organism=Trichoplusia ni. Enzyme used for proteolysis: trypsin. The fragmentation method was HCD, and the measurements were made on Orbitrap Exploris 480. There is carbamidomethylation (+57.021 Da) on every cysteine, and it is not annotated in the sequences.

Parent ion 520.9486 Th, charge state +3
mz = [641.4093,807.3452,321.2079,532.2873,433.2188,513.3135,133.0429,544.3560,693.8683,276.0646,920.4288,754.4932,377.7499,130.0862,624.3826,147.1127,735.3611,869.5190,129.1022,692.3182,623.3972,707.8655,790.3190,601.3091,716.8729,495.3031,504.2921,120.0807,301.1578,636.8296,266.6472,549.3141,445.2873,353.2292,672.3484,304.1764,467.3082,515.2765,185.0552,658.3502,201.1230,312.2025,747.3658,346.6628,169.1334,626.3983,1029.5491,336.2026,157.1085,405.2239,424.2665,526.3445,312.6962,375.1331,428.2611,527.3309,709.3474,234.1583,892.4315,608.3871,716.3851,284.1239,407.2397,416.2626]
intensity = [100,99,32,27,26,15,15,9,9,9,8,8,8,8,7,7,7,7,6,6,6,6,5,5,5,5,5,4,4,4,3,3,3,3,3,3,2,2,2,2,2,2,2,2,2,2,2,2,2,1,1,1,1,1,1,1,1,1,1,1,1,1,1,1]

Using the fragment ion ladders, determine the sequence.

With m/z 520.9486 and charge 3+, the precursor has a neutral mass of 1559.824 Da.

From the C-terminus, the y series, with water plus one proton (19.018) as its origin:
y1 147.1127: +128.0949 = K
y(n) 445.2873: +298.1746 = residues left unassigned
y(n) 544.3560: +99.0687 = V
y(n) 641.4093: +97.0533 = P
y(n) 754.4932: +113.0839 = L/I
y(n) 869.5190: +115.0258 = D
y(n) 1029.5491: +160.0301 = C(+57.02)
Beyond the last y ion, up to the whole peptide (MH+): 531.28 = residues left unassigned

b ions read from the N-terminal end; the starting point is a proton (1.007):
b2 304.1764: +303.1691 = a gap consistent with F + R
b3 433.2188: +129.0424 = E
b4 532.2873: +99.0685 = V
b5 692.3182: +160.0309 = C(+57.02)
b6 807.3452: +115.0270 = D
b7 920.4288: +113.0836 = L/I

Result: [gap 303.1691]EVCDLPV[gap 298.1746]K, incomplete where a mass is shown. Each L may be isoleucine.

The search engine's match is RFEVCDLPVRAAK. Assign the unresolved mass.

RF weighs 303.170, for the gap of 303.1691.
RAA weighs 298.175, for the gap of 298.1746.
Calculated mass 1559.824 Da; observed 1559.824 Da.

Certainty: confident
Marked peaks: 641.4093 y6, 807.3452 b6, 321.2079 y6++, 532.2873 b4, 433.2188 b3, 133.0429 C(cam) immonium, 544.3560 y5, 693.8683 y12-H2O++, 276.0646 internal-CD, 920.4288 b7, 754.4932 y7, 377.7499 y7++, 130.0862 y1-NH3, 624.3826 y6-NH3, 147.1127 y1, 869.5190 y8, 129.1022 y1-H2O, 692.3182 b5, 707.8655 b12++, 790.3190 b6-NH3, 495.3031 internal-PVRAA, 504.2921 a4, 120.0807 F immonium, 636.8296 b10++, 266.6472 b4++, 445.2873 y4, 353.2292 internal-PVR, 672.3484 b11++, 304.1764 b2, 515.2765 y9++, 201.1230 y2-NH3, 346.6628 b5++, 1029.5491 y9, 405.2239 a3, 424.2665 internal-PVRA, 312.6962 y6-NH3++, 375.1331 internal-VCD, 428.2611 y4-NH3, 527.3309 y5-NH3, 892.4315 a7